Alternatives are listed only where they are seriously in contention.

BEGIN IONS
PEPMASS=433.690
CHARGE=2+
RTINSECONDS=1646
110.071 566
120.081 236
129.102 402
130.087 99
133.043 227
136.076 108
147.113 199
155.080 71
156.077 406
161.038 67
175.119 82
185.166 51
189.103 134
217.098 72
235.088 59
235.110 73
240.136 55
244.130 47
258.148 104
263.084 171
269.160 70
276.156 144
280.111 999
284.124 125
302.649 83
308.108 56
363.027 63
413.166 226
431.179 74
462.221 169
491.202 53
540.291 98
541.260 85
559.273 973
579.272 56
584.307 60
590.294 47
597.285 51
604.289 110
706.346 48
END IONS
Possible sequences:
- C[+57.0215]FPGEEK, probability 99%
PTMs: carbamidomethylation on C1
Molecular formula: C37H55N9O13S
Monoisotopic mass: 865.3640 Da
Explained intensity: 60%
Cleavages seen: 5 of 6
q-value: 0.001
Observed mass: 865.365 Da
Ions assigned: imm. F at 120.081, y1-H2O at 129.102, y1-NH3 at 130.087, a1 at 133.043, y1 at 147.113, y2-H2O at 258.148, y2 at 276.156, a2 at 280.111, internal PGE at 284.124, b2 at 308.108, internal PGEE at 413.166, y4 at 462.221, y5-H2O at 541.260, y5 at 559.273, y6 at 706.346

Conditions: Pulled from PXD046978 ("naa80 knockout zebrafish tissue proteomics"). Organism of origin: Danio rerio. Experimental condition: material: gut; genotype: wild type. The digestion used trypsin. For these measurements the instrument was Orbitrap Exploris 480 and fragmentation was done by HCD.